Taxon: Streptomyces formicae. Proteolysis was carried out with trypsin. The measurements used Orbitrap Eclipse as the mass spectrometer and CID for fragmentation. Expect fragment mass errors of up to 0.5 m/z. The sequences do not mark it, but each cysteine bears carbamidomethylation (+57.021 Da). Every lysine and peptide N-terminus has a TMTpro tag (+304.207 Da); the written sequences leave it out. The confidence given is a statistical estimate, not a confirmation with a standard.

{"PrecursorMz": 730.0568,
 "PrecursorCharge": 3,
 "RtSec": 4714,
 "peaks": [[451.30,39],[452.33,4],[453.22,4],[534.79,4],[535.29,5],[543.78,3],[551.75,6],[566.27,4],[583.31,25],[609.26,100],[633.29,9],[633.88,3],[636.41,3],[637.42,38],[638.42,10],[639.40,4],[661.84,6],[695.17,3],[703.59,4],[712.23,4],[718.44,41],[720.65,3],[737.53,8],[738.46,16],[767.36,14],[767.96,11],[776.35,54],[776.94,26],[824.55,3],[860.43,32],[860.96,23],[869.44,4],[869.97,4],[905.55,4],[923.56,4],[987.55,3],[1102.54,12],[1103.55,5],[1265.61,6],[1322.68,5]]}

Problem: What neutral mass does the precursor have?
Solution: In daltons, 2187.149, from (m/z − 1.00728) × 3.

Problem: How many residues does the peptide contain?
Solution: Residues: 13.

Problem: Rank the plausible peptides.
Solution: AVYVSYDYGQTWK, 99%

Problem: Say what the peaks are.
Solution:
451.30: y1
452.33: y1 isotope
534.79: y6-H2O^2+
543.78: y6^2+
551.75: b7^2+
633.29: b8^2+
637.42: y2
661.84: b9^2+
737.53: b4
738.46: y3
776.35: b11^2+ or y10^2+
824.55: b5
860.43: b12-H2O^2+
869.44: b12^2+
905.55: y5-H2O
923.56: y5
987.55: b6
1102.54: b7
1103.55: b7 isotope
1265.61: b8
1322.68: b9

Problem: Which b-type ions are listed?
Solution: b4, b5, b6, b7, b8, b9 and b12.

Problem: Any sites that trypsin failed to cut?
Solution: Missed sites: 0.